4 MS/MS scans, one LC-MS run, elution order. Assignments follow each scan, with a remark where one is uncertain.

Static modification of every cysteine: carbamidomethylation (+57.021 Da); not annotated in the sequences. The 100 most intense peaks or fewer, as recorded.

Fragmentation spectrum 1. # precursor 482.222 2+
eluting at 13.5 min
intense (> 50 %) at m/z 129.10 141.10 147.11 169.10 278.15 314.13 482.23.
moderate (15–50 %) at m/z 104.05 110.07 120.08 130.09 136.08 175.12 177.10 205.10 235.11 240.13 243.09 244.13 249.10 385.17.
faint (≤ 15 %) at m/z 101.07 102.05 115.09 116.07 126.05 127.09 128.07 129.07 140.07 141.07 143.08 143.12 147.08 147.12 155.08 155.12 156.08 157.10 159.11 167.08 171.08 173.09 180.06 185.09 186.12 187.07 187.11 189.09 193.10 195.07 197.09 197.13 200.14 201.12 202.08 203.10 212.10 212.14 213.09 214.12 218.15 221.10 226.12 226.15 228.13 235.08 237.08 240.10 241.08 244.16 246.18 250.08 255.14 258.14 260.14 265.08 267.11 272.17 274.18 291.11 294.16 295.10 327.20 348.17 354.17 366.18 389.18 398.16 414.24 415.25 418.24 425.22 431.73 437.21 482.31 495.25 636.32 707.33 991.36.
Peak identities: none made
Ranked matches: unidentified

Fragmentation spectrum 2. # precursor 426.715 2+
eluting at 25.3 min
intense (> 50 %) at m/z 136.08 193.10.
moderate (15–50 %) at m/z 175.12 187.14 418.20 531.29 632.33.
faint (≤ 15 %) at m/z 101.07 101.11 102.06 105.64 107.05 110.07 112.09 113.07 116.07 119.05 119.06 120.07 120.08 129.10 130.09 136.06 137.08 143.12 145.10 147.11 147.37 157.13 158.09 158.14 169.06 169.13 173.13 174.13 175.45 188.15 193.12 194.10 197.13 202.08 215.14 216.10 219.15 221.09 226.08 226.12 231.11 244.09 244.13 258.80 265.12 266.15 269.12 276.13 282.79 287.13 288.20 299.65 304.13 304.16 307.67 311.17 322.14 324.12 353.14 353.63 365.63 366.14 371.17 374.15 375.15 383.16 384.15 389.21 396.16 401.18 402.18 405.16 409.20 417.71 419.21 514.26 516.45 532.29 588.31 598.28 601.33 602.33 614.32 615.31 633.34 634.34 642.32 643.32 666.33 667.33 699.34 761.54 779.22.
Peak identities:
  175.12 y1
  304.16 y2
  418.20 y3
  531.29 y4
  266.15 y4^2+
  632.33 y5
  221.09 b2
  322.14 b3
  158.09 y1-17
  287.13 y2-17
  401.18 y3-17
  514.26 y4-17
  614.32 y5-18
  615.31 y5-17
  307.67 y5-18^2+
  304.13 b3-18
  193.10 a2
  417.71 prec-18^2+
  187.14 internal-TL-28
  197.13 internal-TL-18
  215.14 internal-TL
  216.10 internal-NE-28
  226.08 internal-NE-18
  244.09 internal-NE
  265.12 internal-YT
  102.06 imm E
  112.09 imm R-17
  136.08 imm Y
  137.08 imm Y isotope
  188.15 internal-TL-28 isotope
  194.10 a2 isotope
  402.18 y3-17 isotope
  419.21 y3 isotope
  532.29 y4 isotope
  633.34 y5 isotope
  634.34 y5 2nd isotope
Ranked matches:
  GYTLNER: 85%

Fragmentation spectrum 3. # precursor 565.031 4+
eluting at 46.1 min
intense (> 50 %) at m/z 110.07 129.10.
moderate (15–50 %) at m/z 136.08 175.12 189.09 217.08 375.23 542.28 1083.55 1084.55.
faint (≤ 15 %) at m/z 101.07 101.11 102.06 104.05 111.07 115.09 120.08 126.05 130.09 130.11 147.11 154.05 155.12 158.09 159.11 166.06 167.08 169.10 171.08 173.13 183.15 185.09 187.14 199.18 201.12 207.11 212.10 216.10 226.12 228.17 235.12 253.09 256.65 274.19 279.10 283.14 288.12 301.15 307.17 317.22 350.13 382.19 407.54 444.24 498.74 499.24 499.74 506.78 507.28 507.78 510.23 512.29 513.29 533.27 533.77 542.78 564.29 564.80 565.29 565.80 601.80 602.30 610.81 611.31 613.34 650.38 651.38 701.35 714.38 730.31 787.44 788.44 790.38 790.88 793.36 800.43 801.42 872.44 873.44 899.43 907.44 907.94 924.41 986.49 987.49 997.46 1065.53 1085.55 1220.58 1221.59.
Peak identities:
  175.12 y1
  274.19 y2
  375.23 y3
  512.29 y4
  256.65 y4^2+
  613.34 y5
  307.17 y5^2+
  714.38 y6
  801.42 y7
  986.49 y9
  1083.55 y10
  542.28 y10^2+
  610.81 y11^2+
  407.54 y11^3+
  790.38 y14^2+
  907.44 y16^2+
  228.17 b2
  444.24 b4
  793.36 b7
  924.41 b8
  158.09 y1-17
  1065.53 y10-18
  533.27 y10-18^2+
  601.80 y11-18^2+
  101.11 a1
  283.14 internal-PNA
  288.12 internal-SEA
  350.13 internal-AYD
  382.19 internal-MIH
  102.06 imm E
  104.05 imm M
  110.07 imm H
  136.08 imm Y
  111.07 imm H isotope
  513.29 y4 isotope
  533.77 y10-18^2+ isotope
  542.78 y10^2+ isotope
  602.30 y11-18^2+ isotope
  611.31 y11^2+ isotope
  790.88 y14^2+ isotope
  907.94 y16^2+ isotope
  987.49 y9 isotope
  1084.55 y10 isotope
  1085.55 y10 2nd isotope
Ranked matches:
  KVSEAYDMIHPNASTTHTVR: 95%

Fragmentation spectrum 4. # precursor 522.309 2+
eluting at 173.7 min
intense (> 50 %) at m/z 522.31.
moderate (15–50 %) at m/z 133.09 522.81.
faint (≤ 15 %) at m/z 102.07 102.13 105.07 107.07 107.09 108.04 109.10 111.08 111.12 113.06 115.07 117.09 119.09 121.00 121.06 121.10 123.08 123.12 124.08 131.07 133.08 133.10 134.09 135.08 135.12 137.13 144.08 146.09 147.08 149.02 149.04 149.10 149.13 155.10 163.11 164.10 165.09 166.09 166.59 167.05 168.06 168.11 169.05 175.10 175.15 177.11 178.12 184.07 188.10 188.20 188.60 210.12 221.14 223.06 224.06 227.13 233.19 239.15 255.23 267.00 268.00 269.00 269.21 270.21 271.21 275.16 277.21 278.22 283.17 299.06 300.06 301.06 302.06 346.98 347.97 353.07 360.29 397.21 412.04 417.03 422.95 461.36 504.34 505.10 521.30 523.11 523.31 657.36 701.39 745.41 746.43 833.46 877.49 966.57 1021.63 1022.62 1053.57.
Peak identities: none made
Ranked matches: none found

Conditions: The peptides result from digestion with trypsin. Mass spectrometer Q Exactive, fragmentation HCD.